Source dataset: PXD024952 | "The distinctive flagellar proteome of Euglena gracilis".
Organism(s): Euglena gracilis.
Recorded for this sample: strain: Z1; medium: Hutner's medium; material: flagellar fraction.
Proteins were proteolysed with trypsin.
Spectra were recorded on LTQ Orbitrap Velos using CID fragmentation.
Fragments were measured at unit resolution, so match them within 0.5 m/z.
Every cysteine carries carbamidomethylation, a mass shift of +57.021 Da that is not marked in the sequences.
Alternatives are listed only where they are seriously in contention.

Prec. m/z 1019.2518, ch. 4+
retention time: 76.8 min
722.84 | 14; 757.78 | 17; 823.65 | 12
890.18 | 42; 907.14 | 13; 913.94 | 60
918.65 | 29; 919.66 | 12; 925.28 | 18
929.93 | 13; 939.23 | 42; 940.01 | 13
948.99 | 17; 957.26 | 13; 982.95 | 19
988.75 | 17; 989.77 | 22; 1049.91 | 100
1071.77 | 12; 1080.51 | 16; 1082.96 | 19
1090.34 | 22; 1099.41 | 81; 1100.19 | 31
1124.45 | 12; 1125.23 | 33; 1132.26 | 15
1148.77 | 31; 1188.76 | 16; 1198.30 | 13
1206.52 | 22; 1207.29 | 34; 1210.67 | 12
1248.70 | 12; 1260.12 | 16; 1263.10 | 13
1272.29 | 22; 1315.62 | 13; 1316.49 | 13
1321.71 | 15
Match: TIVMGVNHTEYQASMDVVSNASCTTN[Deamidated]CLAPLVHVLLK, probability 0.45; TIVMGVNHTEYQASMDVVSN[Deamidated]ASCTTNCLAPLVHVLLK, probability 0.35
Too few site-determining ions to place the modification firmly.
Measured neutral mass: 4072.978 Da
Annotation for the first candidate:
- 918.65: y8
- 919.66: y8 M+1
- 939.23: b17++
- 988.75: b18++
- 989.77: y9
- 1049.91: y19++
- 1099.41: y20++
- 1272.29: y23++
- 1315.62: y24++